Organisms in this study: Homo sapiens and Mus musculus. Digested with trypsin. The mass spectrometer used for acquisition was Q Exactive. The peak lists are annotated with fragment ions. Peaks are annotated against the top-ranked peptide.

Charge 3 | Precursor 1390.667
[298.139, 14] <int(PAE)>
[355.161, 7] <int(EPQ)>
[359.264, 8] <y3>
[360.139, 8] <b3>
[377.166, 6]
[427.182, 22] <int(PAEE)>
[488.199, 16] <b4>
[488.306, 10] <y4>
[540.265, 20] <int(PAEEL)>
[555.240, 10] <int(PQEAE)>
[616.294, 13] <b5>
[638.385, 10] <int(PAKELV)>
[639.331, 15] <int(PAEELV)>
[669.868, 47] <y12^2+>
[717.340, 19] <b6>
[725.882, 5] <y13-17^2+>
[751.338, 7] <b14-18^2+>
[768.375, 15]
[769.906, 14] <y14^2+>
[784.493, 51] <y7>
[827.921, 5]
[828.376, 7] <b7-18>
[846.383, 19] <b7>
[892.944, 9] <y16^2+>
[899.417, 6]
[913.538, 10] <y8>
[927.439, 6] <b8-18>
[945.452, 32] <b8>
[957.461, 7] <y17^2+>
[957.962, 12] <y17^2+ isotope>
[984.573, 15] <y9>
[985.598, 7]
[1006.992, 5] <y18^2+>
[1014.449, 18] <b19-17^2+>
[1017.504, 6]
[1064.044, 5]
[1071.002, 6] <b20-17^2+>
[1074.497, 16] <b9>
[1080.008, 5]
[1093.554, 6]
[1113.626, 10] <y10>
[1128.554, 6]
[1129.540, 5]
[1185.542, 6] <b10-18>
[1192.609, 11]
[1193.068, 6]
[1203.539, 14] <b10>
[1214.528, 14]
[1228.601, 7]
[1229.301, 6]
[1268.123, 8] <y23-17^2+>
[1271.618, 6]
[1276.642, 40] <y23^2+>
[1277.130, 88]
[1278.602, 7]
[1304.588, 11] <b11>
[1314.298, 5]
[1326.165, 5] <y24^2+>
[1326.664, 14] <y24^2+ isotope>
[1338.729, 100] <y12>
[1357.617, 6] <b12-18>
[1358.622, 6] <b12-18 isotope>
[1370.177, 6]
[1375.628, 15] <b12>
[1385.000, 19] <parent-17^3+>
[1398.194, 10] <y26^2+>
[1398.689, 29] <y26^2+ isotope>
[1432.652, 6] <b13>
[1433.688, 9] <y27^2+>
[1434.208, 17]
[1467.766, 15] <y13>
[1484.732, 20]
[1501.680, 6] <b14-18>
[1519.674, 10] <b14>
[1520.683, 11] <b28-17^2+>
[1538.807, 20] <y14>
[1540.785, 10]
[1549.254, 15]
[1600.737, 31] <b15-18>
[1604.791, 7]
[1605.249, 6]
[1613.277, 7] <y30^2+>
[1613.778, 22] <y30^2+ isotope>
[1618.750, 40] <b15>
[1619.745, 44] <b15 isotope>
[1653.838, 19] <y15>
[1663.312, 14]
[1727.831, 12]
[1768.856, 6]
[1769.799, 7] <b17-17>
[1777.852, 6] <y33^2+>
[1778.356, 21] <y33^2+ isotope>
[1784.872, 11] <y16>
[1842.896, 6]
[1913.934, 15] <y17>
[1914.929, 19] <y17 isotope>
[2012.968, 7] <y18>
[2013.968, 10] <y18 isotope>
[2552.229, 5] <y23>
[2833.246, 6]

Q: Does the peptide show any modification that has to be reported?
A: None to report.

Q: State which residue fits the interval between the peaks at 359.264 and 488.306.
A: Observed 129.042, residue mass 129.043, matched to glutamate (E).

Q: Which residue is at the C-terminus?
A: Lysine (K)

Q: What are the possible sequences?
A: TEEQKTEVEETAGSVPAEELVEMDAEPQEAEPAKELVK
Certainty: near certain, 99%
Next best: none

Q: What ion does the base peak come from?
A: The signal at m/z 1338.729 is annotated y12: the last 12 residues (PQEAEPAKELVK), charge 1+.

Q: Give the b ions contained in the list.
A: b3, b4, b5, b6, b7, b8, b9, b10, b11, b12, b13, b14 and b15.

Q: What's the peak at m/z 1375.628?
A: m/z 1375.628 represents b12, namely the first 12 residues (TEEQKTEVEETA), charge 1+.

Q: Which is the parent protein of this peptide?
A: A-kinase anchor protein 12 (AKAP12, Q02952, Homo sapiens), residues 428 to 465.